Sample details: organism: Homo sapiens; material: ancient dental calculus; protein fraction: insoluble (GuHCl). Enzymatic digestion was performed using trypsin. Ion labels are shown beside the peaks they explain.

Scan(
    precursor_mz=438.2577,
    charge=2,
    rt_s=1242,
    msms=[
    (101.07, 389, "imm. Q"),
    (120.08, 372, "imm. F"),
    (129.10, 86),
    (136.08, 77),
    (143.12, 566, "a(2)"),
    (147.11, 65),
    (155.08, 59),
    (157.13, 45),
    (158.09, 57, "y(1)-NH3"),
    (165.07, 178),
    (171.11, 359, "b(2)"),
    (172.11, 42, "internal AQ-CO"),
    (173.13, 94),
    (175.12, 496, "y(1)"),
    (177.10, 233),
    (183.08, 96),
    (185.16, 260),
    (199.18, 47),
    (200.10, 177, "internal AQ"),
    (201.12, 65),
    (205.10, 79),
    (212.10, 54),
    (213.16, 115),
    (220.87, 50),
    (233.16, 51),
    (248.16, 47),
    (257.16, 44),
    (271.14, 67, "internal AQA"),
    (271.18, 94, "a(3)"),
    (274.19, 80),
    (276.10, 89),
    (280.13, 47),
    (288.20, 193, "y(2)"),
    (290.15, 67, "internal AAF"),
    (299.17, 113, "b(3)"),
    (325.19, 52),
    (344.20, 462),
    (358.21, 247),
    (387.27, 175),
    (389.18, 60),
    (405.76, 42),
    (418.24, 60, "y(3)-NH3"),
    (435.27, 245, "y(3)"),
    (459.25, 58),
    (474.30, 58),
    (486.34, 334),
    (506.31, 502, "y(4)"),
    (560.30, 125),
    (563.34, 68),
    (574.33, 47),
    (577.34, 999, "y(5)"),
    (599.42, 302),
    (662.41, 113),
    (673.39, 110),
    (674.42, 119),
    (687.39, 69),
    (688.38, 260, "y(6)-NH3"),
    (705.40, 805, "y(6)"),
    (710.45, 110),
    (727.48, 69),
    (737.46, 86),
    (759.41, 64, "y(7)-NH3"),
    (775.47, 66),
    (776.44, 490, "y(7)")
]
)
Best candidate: VAQAAFLR
Assignment confidence: 99%
Error: -1.9 ppm
Bonds covered: 7 of 7
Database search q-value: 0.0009
Measured neutral mass: 874.501 Da
Residues whose order the peaks leave open: none